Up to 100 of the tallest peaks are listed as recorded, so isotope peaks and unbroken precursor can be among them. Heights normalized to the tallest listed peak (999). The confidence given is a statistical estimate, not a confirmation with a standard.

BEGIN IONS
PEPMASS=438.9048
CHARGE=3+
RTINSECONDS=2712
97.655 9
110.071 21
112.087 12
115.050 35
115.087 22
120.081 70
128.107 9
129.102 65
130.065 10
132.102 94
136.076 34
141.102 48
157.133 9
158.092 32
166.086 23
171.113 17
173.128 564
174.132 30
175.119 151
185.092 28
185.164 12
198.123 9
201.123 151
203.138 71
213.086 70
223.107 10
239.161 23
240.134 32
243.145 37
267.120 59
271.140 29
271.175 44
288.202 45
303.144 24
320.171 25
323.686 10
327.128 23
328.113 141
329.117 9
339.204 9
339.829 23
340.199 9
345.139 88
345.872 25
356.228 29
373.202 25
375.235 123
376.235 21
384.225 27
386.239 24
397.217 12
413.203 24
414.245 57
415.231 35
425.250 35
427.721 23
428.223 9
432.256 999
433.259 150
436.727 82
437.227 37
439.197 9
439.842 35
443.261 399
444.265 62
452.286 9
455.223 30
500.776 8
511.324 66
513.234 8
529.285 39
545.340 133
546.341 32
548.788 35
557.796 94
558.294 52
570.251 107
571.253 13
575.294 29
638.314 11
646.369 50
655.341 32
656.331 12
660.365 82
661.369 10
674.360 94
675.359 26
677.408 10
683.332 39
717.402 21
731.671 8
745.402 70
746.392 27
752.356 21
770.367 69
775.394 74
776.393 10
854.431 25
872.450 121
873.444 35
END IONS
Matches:
1) SLK(gg)PDDLGSLR, 99%
Formula: C55H95N17O20
Precursor mass error: -1.0 ppm
Explained intensity: 72%
Bonds covered: 9 of 10
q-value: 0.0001
From protein: Ras GTPase-activating protein 3 (Rasa3, Q60790)
Protein's organism: Mus musculus
Order not fixed by the main ion series: S1-L2
Fragment matches: imm. R-17 112.087; y1-17 158.092; internal LG 171.113; a2 173.128; a2 isotope 174.132; y1 175.119; internal PD-28 185.092; b2 201.123; internal PD 213.086; y2-17 271.175; y2 288.202; internal PDD 328.113; internal PDD isotope 329.117; internal K(gg)P 340.199; internal LK(gg) 356.228; y3 375.235; y3 isotope 376.235; y4-18 414.245; y4-17 415.231; b3-18 425.250; y8-18^2 427.721; y8-18^2 isotope 428.223; y4 432.256; y4 isotope 433.259; y8^2 436.727; y8^2 isotope 437.227; b3 443.261; b3 isotope 444.265; internal K(gg)PD 455.223; y5 545.340; y5 isotope 546.341; y9-18^2 548.788; y9^2 557.796; y9^2 isotope 558.294; internal K(gg)PDD 570.251; internal K(gg)PDD isotope 571.253; b5-17 638.314; b5 655.341; y6 660.365; y6 isotope 661.369; b6-18 752.356; b6 770.367; y7 775.394; y7 isotope 776.393; y8-18 854.431; y8 872.450

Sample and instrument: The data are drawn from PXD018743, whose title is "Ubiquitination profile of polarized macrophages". Taxon: Mus musculus. Sample conditions: material: macrophages; treatment: interleukin-4; extract: K-ε-GG ubiquitin remnant peptide enrichment. Proteins were digested with trypsin. Instrument used: Q Exactive. Fragmentation used: HCD.